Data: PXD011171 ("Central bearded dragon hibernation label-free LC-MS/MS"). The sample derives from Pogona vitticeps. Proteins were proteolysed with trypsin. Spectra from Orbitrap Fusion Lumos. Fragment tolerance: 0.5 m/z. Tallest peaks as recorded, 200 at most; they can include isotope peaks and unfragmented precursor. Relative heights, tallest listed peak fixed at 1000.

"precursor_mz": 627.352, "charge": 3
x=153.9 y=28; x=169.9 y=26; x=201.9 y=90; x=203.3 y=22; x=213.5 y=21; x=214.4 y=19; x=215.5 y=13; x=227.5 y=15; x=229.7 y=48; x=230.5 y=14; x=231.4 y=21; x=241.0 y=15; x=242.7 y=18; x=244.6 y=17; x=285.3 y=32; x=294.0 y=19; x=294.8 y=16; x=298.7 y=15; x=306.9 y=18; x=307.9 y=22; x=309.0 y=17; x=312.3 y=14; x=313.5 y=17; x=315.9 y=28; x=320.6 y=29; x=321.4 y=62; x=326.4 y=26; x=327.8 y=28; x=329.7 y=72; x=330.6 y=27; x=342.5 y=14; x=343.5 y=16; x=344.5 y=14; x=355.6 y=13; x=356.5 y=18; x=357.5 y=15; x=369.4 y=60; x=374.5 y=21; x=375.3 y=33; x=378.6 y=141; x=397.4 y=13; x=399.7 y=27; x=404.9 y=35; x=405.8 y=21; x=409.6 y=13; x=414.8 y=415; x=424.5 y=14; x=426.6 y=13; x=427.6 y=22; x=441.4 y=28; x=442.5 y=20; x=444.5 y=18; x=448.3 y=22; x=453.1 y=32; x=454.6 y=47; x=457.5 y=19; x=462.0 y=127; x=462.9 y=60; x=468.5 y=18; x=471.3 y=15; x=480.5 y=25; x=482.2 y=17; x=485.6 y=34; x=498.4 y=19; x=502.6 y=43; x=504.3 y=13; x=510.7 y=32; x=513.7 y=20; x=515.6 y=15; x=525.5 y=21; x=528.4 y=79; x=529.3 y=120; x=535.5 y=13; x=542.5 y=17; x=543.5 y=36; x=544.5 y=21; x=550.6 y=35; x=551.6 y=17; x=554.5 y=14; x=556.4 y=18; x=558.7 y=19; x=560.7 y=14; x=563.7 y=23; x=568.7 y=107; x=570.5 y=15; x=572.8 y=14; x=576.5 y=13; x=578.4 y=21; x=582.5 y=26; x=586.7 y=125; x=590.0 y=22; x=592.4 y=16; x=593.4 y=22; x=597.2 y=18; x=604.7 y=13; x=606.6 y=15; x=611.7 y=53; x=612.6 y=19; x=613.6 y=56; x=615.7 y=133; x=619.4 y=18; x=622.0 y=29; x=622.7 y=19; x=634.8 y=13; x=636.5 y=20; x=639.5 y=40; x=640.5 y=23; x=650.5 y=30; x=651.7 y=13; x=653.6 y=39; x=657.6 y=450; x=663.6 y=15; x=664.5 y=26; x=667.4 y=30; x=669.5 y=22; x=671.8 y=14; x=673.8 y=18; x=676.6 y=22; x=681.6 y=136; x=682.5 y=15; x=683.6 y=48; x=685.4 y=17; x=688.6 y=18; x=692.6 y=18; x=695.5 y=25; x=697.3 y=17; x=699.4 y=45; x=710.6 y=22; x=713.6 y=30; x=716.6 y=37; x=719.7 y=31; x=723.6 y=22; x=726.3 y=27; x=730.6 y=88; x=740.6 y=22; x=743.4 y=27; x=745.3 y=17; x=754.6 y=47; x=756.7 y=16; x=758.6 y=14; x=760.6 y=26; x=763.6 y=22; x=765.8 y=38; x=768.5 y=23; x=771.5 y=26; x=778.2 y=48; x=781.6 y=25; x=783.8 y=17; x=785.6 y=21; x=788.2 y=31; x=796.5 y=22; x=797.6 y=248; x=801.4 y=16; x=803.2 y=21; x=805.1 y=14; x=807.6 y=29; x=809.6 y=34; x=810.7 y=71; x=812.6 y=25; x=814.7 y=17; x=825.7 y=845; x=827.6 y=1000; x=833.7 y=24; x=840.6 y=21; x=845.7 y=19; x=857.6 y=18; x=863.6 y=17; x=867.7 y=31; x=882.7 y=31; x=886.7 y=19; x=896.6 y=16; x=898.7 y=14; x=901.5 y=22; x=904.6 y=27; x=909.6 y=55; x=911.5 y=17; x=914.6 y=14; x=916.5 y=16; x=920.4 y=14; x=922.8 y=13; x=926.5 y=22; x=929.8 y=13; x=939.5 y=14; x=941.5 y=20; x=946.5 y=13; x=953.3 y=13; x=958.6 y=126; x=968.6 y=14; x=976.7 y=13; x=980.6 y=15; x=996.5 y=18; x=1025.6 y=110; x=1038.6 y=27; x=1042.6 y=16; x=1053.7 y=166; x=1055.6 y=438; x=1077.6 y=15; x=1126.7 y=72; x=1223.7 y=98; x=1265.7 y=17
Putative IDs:
  SRLQTAPAPMPDLKNIK (prob. 0.99)
Mods: none; Chemical formula: C82H142N24O24S; Matched intensity: 40%; Bonds covered: 8 of 16; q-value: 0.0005; Observed mass: 1879.034 Da
Peak identities:
mz,ion
462.0,b9^2
586.7,b5
615.7,y5
657.6,b6
730.6,y6
754.6,b7
825.7,b8
827.6,y7
958.6,y8
1053.7,b10
1055.6,y9
1126.7,y10
1223.7,y11